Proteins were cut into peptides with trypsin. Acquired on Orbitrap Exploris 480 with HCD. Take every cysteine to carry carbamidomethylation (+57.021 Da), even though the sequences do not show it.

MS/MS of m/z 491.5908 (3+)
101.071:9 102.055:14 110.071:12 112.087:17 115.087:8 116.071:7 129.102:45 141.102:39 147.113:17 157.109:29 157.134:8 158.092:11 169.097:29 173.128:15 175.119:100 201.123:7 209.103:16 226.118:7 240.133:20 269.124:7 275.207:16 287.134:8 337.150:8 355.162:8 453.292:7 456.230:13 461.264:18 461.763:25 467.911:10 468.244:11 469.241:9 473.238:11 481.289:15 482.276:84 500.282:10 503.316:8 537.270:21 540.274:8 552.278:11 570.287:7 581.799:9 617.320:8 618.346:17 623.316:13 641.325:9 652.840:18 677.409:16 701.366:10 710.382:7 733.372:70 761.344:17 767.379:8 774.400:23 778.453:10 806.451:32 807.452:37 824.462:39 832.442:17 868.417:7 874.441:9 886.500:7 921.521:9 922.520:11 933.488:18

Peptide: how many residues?
It has 14 residues.

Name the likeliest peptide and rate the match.
APAATQTVDDVEKK
Estimated confidence: 99%

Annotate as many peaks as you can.
101.07 [immonium Q], 102.06 [immonium E], 129.10 [y1-18], 141.10 [a2], 147.11 [y1], 169.10 [b2], 240.13 [b3], 275.21 [y2], 467.91 [y13^3], 468.24 [y13^3 isotope], 469.24 [internal-PAATQ], 503.32 [y4], 540.27 [b6], 570.29 [internal-PAATQT], 581.80 [y10^2], 617.32 [y11^2], 618.35 [y5], 623.32 [b7-18], 641.33 [b7], 652.84 [y12^2], 701.37 [y13^2], 733.37 [y6], 832.44 [y7], 933.49 [y8]